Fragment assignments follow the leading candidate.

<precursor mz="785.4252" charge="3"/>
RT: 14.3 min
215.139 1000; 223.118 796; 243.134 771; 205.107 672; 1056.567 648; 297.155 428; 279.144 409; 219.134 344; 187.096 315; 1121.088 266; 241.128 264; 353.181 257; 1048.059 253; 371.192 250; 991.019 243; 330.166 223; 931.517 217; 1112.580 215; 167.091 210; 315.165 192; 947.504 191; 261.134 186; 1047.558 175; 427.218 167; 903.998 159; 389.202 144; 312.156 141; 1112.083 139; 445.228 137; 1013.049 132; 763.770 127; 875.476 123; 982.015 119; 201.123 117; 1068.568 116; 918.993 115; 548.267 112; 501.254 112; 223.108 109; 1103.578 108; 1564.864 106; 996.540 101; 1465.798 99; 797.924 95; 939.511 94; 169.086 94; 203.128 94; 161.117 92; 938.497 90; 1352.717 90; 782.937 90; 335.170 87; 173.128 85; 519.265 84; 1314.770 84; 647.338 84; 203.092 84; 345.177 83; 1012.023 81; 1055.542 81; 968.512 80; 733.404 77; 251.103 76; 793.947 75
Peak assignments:
| m/z | ion |
|---|---|
| 219.134 | y2 |
| 548.267 | y6 |
| 647.338 | y7 |
| 931.517 | y19^2+ |
| 1013.049 | y20^2+ |
| 1056.567 | y21^2+ |
| 1121.088 | y22^2+ |
| 243.134 | b2 |
| 330.166 | b3 |
| 797.924 | b15^2+ |
| 903.998 | b17^2+ |
| 939.511 | b18^2+ |
| 996.540 | b19^2+ |
| 1068.568 | b21^2+ |
| 1112.083 | b22^2+ |
| 201.123 | y2-18 |
| 345.177 | y4-18 |
| 1047.558 | y21-18^2+ |
| 1048.059 | y21-17^2+ |
| 1112.580 | y22-17^2+ |
| 312.156 | b3-18 |
| 1103.578 | b22-17^2+ |
| 215.139 | a2 |
| 223.108 | int SY-28 |
| 251.103 | int SY |
Proposed peptide: IESYGSQSGKTSKKIIVANSGSL (0.99)
PTMs: none; Monoisotopic mass: 2353.2489 Da; Mass error: +2.1 ppm; Bonds covered: 11 of 22; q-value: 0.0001; Residues whose order the peaks leave open: G5-I15, S20-G21

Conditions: Sample origin: Drosophila melanogaster. Experimental condition: material: ovary; genotype: transgenic Zucchini-TurboID; treatment: bait: Zucchini-TurboID; extract: streptavidin-enriched biotinylated peptides. Proteolytic enzyme: trypsin. Measured on Orbitrap Eclipse (HCD).